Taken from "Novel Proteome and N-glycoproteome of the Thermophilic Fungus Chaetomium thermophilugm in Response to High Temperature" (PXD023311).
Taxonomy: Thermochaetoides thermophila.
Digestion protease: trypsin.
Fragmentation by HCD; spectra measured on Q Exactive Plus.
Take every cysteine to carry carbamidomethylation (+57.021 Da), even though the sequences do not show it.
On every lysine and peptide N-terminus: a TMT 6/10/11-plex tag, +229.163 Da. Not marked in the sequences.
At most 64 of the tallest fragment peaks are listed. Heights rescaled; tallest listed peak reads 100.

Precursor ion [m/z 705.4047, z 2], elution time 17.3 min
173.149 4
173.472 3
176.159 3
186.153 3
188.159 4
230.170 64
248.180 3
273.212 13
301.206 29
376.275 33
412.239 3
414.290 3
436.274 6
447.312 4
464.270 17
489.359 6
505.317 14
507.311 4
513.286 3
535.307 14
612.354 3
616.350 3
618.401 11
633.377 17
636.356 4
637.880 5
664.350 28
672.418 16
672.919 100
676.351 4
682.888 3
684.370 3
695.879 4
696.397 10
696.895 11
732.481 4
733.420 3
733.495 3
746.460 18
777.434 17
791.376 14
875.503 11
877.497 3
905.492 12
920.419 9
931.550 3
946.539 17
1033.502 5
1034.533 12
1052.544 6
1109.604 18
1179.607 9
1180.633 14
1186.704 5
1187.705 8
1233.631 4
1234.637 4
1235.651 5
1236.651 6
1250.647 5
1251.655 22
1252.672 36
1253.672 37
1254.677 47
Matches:
- AYAELQEK (very strong, 99%)
Modified residues: only the fixed ones
Formula: C58[13C]8H106N12[15N]2O19
Theoretical neutral mass: 1408.7968 Da
Backbone bonds with an ion: 7 of 7
Order not shown by the fragments: none
Peak assignments:
y(1)	376.275
y(2)	505.317
y(3)	633.377
y(4)	746.460
y(5)	875.503
y(6)	946.539
y(7)	1109.604
b(1)	301.206
b(2)	464.270
b(3)	535.307
b(4)	664.350
b(5)	777.434
b(6)	905.492
b(7)	1034.533
y(3)-NH3	616.350
a(1)	273.212
a(2)	436.274
a(3)	507.311
a(4)	636.356
a(6)	877.497
parent-H2O^2	696.397
parent-NH3^2	696.895
cleaved tag	230.170